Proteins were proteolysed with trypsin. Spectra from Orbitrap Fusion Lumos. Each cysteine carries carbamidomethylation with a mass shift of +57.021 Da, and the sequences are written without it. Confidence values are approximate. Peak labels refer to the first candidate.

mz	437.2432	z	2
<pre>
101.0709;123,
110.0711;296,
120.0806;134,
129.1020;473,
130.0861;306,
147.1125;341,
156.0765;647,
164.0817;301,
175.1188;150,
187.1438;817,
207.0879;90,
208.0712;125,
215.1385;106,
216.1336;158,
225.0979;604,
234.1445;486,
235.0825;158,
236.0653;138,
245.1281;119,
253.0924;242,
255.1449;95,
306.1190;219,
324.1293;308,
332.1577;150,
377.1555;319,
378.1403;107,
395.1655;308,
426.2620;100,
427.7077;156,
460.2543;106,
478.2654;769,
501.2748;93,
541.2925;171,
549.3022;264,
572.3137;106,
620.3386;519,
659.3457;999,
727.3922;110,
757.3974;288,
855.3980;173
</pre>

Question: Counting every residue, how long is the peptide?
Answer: It contains 8 residues.

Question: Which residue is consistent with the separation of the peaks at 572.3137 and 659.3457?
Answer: Measured gap 87.0320 versus residue mass 87.0320: a match to serine (S).

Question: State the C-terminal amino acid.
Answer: That is arginine (R).

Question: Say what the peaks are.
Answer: y1 +R 175.12; y5 572.31; y6 +S 659.35; b2 +TL 215.14; y2-17 255.14; a2 187.14; immonium Q 101.07

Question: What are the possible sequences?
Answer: TLSAQTPR - 98%

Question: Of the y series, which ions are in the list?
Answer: y1, y5 and y6.

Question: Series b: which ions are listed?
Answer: b2.

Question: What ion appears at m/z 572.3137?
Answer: The ion y5 accounts for m/z 572.3137: the last 5 residues (AQTPR), charge 1+.